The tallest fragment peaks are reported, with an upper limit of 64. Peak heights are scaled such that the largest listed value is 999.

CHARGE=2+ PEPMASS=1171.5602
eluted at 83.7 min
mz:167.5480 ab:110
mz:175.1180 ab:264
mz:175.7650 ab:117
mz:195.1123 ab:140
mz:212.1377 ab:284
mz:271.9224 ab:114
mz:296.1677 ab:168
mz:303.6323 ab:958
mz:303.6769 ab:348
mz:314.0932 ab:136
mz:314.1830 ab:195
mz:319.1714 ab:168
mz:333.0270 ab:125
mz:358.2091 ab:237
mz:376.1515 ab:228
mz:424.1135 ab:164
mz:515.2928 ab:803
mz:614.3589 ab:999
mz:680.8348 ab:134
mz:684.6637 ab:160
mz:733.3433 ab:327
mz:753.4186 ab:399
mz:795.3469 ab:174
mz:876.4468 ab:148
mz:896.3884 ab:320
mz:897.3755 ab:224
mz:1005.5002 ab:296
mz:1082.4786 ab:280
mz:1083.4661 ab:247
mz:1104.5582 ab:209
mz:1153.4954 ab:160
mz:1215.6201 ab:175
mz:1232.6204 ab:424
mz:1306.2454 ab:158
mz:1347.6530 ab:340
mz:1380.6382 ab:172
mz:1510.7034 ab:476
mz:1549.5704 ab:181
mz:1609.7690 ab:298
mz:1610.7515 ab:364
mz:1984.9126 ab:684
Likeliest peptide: KTQPYDVYDQVEFDVPVGSR
How sure: 0.99
Formula: C105H156N26O35; Backbone bonds with an ion: 12 of 19; Protein match: NADH dehydrogenase [ubiquinone] iron-sulfur protein 2, mitochondrial (NDUFS2, O75306); Location: 304-323; Species: Homo sapiens; Measured neutral mass: 2341.106 Da
Fragment annotation: y1 (175.1180); b2-H2O (212.1377); y3 (319.1714); b3 (358.2091); PYD internal (376.1515); y5 (515.2928); y6 (614.3589); b6 (733.3433); y8 (876.4468); y9 (1005.5002); y10 (1104.5582); y11-NH3 (1215.6201); y11 (1232.6204); y12 (1347.6530); y13 (1510.7034); y14 (1609.7690); y17 (1984.9126)

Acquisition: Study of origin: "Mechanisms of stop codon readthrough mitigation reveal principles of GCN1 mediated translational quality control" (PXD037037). Species in the dataset: Caenorhabditis elegans and Homo sapiens. Proteins were proteolysed with trypsin. The spectra come from Q Exactive HF, and fragmentation was by HCD.